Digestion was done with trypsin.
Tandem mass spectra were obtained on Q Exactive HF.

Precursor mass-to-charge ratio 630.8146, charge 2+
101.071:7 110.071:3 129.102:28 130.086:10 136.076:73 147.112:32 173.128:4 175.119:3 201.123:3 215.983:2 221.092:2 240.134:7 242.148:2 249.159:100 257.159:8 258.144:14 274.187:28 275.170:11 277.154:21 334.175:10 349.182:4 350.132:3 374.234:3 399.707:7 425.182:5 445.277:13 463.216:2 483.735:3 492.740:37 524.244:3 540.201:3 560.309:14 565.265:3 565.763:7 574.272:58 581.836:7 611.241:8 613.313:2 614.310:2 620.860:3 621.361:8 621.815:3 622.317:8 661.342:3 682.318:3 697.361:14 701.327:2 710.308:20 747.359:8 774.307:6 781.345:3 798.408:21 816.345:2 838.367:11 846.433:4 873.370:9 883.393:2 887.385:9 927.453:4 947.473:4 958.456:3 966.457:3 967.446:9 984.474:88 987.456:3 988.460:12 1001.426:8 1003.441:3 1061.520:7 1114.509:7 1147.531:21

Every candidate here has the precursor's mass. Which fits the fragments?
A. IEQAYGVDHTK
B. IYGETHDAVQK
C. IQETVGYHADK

Best fit: B
A count of matched b and y ions gives 4 for A, 21 for B and 5 for C.

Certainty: 99%
Interpreted peaks:
- 101.071: imm. Q
- 110.071: imm. H
- 129.102: y1-H2O
- 130.086: y1-NH3
- 136.076: imm. Y
- 147.112: y1
- 221.092: internal YG
- 249.159: a2
- 257.159: y2-H2O
- 258.144: y2-NH3
- 275.170: y2
- 277.154: b2
- 334.175: b3
- 349.182: y6++
- 350.132: internal YGE
- 374.234: y3
- 399.707: y7++
- 445.277: y4
- 463.216: b4
- 483.735: y9-H2O++
- 492.740: y9++
- 560.309: y5
- 565.265: y10-H2O++
- 565.763: y10-NH3++
- 574.272: y10++
- 621.815: precursor-H2O++
- 697.361: y6
- 701.327: b6
- 798.408: y7
- 816.345: b7
- 887.385: b8
- 927.453: y8
- 966.457: y9-H2O
- 967.446: y9-NH3
- 984.474: y9
- 1114.509: b10
- 1147.531: y10